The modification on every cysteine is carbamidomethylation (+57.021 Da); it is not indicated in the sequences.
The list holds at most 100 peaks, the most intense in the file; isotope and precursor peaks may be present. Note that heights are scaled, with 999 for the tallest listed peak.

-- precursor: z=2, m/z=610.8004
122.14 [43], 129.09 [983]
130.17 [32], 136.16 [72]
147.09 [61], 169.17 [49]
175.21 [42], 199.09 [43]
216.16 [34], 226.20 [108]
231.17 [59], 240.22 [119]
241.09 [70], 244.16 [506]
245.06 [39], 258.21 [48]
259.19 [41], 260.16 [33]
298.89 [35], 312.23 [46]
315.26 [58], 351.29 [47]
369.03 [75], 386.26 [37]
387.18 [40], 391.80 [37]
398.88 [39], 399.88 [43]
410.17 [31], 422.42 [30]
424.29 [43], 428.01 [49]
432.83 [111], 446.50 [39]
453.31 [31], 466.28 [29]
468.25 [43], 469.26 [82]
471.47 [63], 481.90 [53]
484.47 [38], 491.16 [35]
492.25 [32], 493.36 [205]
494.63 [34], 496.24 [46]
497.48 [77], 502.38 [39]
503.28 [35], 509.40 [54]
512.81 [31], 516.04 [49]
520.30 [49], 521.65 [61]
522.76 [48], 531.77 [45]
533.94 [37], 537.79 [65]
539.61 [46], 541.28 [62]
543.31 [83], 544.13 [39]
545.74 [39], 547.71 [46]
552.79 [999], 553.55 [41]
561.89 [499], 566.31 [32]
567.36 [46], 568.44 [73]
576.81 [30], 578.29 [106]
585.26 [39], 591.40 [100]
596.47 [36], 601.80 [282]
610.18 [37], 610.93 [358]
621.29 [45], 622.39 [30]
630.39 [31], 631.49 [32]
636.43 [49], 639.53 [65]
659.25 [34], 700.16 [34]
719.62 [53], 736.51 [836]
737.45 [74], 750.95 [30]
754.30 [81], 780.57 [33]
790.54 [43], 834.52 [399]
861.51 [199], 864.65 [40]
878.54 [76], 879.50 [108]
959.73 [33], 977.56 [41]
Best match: EEKPAVT(ph)AAPK
How sure: 99%
Close rivals: -
PTMs: phosphorylation on T7
Formula: C50H86N13O20P
Error: +1.0 ppm
Protein match: Alpha-crystallin B chain (CRYAB, P02511)
Position in protein: 164-174
Organism: Homo sapiens
Order taken from the database: E1-K3, P4-V6
Assignments: 129.09 y1-H2O; 147.09 y1; 226.20 y2-H2O; 231.17 a2; 244.16 y2; 315.26 y3; 386.26 y4; 387.18 b3; 432.83 y9-H3PO4²⁺; 466.28 b4-H2O; 469.26 y5-H3PO4; 561.89 parent-H3PO4²⁺; 567.36 y5; 568.44 y6-H3PO4; 601.80 parent-H2O²⁺; 636.43 b6-H2O; 639.53 y7-H3PO4; 736.51 y8-H3PO4; 834.52 y8; 864.65 y9-H3PO4; 879.50 b9-H3PO4; 977.56 b9

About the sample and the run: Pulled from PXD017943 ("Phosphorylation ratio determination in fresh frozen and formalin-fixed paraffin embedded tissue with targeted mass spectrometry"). The sample was sourced from Homo sapiens. The instrument was Orbitrap Fusion Lumos. Expect fragment mass errors of up to 0.5 m/z.